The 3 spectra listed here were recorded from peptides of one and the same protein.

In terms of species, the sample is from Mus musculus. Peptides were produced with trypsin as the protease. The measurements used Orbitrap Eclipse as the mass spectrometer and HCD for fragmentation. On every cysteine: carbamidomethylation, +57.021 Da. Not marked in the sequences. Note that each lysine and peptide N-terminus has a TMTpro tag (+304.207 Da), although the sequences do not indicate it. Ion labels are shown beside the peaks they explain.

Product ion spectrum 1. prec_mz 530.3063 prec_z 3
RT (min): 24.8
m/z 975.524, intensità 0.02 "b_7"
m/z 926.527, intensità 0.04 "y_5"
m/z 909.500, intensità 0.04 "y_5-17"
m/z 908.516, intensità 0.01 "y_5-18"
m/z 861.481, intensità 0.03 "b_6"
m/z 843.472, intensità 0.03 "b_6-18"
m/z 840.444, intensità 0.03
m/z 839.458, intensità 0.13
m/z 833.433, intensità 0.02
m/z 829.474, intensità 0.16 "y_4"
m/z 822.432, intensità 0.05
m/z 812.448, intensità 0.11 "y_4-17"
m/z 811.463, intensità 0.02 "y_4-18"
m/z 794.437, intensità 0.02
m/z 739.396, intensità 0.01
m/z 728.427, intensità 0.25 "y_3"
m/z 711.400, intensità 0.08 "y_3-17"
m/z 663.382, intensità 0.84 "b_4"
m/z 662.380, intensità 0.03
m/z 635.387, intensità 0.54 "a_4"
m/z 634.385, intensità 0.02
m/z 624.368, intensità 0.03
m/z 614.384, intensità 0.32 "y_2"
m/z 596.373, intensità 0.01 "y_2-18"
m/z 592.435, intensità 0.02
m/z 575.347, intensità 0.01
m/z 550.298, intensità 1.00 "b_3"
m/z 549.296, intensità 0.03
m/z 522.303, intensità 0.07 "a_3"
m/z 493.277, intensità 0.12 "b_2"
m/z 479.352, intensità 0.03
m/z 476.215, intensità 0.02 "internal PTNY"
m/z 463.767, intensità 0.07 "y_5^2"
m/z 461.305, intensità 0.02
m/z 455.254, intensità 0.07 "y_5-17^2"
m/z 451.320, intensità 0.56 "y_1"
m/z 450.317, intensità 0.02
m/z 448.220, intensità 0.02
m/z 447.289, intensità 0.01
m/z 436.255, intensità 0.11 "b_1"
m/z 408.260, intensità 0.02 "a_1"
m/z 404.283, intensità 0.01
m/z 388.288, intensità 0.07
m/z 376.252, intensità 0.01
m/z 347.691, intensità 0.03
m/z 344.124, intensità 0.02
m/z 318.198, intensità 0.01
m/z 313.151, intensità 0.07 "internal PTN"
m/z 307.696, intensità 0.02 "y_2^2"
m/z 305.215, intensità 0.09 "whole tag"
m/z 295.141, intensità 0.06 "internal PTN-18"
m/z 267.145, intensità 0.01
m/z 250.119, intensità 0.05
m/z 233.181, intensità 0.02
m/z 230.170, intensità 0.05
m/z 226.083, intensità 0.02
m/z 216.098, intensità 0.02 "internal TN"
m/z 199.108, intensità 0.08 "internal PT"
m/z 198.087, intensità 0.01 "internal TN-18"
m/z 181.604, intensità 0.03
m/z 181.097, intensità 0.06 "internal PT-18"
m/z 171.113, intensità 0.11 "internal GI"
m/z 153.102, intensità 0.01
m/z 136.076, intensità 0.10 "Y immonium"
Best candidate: MGGIPTNYK
Certainty: high, 99%
Runners-up: none in contention

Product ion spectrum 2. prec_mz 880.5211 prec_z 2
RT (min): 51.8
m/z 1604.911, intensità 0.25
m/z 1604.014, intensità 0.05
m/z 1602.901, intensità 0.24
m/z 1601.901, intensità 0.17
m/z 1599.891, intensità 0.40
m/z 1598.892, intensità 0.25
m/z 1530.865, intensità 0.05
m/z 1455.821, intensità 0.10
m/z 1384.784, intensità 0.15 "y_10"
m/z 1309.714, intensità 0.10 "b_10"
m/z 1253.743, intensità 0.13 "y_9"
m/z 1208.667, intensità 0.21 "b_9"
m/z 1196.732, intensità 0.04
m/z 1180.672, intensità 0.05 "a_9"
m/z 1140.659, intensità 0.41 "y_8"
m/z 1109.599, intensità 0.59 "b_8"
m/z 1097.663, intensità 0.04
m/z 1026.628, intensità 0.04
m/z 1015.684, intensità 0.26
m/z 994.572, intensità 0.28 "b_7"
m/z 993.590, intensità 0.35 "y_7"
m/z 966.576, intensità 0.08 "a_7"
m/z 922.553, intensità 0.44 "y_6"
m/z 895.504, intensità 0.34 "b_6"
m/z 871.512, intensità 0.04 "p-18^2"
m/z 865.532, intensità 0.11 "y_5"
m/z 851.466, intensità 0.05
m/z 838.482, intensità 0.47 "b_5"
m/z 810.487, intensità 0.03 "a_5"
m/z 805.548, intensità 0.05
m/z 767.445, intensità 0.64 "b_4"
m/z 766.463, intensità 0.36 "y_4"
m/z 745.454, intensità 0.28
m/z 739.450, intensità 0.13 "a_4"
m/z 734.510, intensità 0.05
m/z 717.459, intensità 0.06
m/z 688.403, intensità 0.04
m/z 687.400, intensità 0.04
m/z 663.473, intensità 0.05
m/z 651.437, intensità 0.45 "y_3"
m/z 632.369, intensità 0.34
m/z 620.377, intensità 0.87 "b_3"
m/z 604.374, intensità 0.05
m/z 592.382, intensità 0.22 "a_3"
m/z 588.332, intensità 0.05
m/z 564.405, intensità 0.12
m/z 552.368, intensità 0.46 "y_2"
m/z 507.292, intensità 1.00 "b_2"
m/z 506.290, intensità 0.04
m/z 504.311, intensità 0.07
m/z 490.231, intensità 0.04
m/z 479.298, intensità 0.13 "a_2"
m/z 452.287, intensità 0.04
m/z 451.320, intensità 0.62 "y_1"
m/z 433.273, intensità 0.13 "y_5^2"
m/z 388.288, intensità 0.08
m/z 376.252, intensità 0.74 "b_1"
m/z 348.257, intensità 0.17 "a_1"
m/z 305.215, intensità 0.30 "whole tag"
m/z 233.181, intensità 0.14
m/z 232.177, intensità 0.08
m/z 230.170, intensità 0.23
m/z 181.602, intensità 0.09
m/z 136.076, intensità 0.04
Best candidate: AMIFAGVDVTK
Certainty: high, 99%
Runners-up: none in contention

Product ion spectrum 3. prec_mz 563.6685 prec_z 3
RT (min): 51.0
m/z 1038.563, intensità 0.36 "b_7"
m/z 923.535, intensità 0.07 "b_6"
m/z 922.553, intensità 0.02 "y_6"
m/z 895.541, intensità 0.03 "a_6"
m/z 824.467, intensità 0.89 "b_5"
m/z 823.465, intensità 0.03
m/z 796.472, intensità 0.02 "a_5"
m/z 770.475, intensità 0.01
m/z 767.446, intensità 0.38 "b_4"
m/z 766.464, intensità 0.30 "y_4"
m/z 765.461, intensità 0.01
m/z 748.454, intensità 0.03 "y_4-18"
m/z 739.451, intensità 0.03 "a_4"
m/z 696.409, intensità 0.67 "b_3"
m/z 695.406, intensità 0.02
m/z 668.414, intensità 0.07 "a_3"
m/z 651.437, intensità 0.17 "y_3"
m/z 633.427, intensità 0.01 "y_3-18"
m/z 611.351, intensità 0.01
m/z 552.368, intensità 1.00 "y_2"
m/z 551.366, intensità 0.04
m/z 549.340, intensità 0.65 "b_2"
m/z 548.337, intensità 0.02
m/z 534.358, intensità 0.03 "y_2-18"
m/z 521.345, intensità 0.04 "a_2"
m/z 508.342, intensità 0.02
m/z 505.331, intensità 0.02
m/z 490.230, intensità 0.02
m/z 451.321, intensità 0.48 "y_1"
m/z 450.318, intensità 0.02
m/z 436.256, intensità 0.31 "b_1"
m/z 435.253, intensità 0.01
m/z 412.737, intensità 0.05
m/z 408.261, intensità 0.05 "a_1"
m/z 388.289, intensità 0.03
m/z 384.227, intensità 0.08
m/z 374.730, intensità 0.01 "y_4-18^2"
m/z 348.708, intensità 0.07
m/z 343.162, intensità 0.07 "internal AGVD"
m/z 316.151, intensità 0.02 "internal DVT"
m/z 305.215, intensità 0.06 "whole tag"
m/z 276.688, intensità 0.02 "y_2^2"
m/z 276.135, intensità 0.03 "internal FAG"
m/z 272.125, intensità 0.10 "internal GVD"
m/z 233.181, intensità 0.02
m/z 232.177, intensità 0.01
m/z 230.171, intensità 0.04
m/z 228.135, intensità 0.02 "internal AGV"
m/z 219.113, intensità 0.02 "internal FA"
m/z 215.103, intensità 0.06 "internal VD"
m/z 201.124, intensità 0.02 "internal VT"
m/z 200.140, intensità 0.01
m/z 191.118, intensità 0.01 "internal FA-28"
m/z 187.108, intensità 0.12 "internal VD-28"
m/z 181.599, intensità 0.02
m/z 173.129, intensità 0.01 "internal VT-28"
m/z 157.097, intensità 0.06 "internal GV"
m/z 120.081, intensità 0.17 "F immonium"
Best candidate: MIFAGVDVTK
Certainty: high, 99%
Runners-up: none in contention

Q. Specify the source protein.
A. Succinate dehydrogenase [ubiquinone] flavoprotein subunit, mitochondrial (Sdha, Q8K2B3).

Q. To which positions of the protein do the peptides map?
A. AMIFAGVDVTK (387-397), MIFAGVDVTK (388-397), MGGIPTNYK (410-418).

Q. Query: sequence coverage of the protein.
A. The coverage comes to 20 of 664 residues, or 3%.